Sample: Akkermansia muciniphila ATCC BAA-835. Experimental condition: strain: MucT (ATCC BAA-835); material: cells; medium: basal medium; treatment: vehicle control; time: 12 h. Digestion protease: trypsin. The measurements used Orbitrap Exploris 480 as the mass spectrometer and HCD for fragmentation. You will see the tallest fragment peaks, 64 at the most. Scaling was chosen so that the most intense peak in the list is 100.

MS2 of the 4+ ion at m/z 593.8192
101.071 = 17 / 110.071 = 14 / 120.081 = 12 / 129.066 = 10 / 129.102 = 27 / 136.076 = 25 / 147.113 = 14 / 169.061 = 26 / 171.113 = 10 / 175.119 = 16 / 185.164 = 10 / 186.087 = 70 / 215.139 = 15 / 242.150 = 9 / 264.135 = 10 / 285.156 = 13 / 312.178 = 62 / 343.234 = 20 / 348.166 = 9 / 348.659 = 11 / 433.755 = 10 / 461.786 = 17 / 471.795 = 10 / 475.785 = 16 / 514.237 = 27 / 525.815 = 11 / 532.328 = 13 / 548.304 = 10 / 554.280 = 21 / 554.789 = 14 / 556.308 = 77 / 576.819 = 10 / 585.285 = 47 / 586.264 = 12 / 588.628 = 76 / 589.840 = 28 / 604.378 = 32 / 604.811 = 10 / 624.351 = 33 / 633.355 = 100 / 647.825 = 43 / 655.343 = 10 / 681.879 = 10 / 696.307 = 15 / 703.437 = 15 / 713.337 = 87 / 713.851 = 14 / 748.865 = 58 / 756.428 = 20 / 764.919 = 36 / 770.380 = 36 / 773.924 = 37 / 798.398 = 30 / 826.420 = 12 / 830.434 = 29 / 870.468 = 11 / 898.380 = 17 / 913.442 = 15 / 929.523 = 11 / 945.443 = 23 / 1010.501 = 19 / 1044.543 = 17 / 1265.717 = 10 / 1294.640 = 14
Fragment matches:
- y1, 175.119
- y2, 312.178
- y4, 514.237
- y6, 713.337
- y7, 826.420
- y8, 913.442
- y9, 1010.501
- y10^2, 554.280
- b2, 171.113
- b9^2, 475.785
- b10^2, 532.328
- b11^2, 589.840
- b12, 1265.717
- b12^2, 633.355
- b13^2, 681.879
- b15^2, 773.924
- y6-17, 696.307
- y6-18^2, 348.166
- y6-17^2, 348.659
- b12-18^2, 624.351
- b15-18^2, 764.919
- internal LQ, 242.150
- imm. Q, 101.071
- imm. H, 110.071
Possible peptides:
* LGRKPPMGILDSPPSLQASDHR [confident]
Chemical formula: C102H170N32O31S; Calculated monoisotopic mass: 2371.2430 Da; Explained intensity: 40%; Cleavages seen: 12 of 21; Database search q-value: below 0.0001; Taxon: Akkermansia muciniphila